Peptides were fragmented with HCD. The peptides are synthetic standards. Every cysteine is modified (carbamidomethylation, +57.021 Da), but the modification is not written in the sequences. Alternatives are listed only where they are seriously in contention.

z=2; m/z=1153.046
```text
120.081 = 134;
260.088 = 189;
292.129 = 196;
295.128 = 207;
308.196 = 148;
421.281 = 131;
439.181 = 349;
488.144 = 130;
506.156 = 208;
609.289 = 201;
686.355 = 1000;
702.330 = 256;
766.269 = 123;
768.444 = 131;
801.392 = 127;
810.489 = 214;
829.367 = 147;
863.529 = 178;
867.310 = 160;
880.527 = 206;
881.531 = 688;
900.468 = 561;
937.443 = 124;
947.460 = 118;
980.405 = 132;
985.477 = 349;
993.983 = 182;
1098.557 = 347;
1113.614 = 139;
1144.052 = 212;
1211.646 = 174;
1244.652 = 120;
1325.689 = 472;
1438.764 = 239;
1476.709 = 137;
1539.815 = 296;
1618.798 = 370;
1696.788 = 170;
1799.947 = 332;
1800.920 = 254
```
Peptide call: GSDMDPYTLNILRGYGISGFE 0.99
PTMs: none
Theoretical neutral mass: 2304.0732 Da
Intensity explained: 55%
Backbone bonds with an ion: 12 of 20
Fragment assignments: imm(F) 120.081; b3 260.088; int SGF 292.129; y2 295.128; y4 439.181; b5-H2O 488.144; b5 506.156; y6 609.289; b7 766.269; y8 829.367; b8 867.310; y16 2+ 900.468; b9 980.405; y9 985.477; y10 1098.557; parent-H2O 2+ 1144.052; y11 1211.646; y12 1325.689; y13 1438.764; b13 1476.709; y14 1539.815; b15 1696.788; y16 1799.947